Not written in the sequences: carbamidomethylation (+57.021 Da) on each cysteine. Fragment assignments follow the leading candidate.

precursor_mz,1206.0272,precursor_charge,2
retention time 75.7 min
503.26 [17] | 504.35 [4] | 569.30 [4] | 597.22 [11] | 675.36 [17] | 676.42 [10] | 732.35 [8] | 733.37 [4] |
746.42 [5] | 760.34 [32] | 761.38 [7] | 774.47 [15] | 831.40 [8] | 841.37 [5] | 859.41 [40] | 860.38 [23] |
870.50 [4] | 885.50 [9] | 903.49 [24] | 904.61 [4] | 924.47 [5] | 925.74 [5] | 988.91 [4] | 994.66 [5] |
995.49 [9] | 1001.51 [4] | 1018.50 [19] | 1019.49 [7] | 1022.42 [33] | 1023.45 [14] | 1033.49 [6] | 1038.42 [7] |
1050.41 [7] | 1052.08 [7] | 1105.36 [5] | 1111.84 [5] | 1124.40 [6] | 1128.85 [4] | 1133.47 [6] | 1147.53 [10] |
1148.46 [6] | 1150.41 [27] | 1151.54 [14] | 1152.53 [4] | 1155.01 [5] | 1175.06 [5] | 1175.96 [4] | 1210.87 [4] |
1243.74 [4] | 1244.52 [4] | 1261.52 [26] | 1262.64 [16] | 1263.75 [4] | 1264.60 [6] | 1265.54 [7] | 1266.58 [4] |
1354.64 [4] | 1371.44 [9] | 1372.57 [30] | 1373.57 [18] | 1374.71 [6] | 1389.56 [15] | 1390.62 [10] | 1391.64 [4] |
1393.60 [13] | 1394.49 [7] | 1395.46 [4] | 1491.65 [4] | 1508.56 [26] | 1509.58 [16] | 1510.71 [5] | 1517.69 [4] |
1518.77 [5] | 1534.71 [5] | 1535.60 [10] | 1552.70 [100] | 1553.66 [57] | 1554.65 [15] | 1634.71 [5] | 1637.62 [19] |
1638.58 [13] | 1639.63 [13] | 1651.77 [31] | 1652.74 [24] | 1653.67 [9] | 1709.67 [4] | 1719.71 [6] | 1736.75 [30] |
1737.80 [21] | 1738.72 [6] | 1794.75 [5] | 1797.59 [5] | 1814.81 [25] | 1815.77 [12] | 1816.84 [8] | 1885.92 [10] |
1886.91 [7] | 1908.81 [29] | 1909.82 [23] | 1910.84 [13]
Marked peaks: 503.26 y5; 675.36 y7; 774.47 y8; 903.49 y9; 1018.50 y10; 1147.53 y11; 1261.52 y12; 1389.56 y13; 1552.70 y14; 1651.77 y15; 1814.81 y16; 1885.92 y17; 597.22 b5; 760.34 b6; 859.41 b7; 1022.42 b8; 1150.41 b9; 1264.60 b10; 1393.60 b11; 1508.56 b12; 1637.62 b13; 1736.75 b14; 1908.81 b16; 885.50 y9-H2O; 1001.51 y10-NH3; 1244.52 y12-NH3; 1372.57 y13-NH3; 1534.71 y14-H2O; 1535.60 y14-NH3; 1634.71 y15-NH3; 841.37 b7-H2O; 1133.47 b9-NH3; 1491.65 b12-NH3; 1719.71 b14-NH3; 569.30 a5; 732.35 a6; 831.40 a7; 504.35 y5 iso1; 761.38 b6 iso1; 860.38 b7 iso1; 904.61 y9 iso1; 1019.49 y10 iso1; 1023.45 b8 iso1; 1148.46 y11 iso1; 1151.54 b9 iso1; 1262.64 y12 iso1; 1373.57 y13-NH3 iso1; 1390.62 y13 iso1; 1394.49 b11 iso1; 1509.58 b12 iso1; 1553.66 y14 iso1; 1638.58 b13 iso1; 1652.74 y15 iso1; 1737.80 b14 iso1; 1815.77 y16 iso1; 1886.91 y17 iso1; 1909.82 b16 iso1
Top candidate: HIDCAYVYQNEDEVGDGVEAK
How sure: 0.99
Modifications: only the fixed ones
Formula: C102H151N27O39S
Calculated monoisotopic mass: 2410.0383 Da
Precursor error: +0.6 ppm
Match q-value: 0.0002
Order not fixed by the main ion series: H1-C4, G15-D16, G17-K21

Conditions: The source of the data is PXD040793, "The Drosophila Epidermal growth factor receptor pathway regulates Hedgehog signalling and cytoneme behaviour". Sample from Drosophila melanogaster. Proteins were cut into peptides with trypsin. The mass spectrometer used was LTQ Orbitrap Velos, with CID as the fragmentation method. Fragment m/z values are accurate only to about 0.5.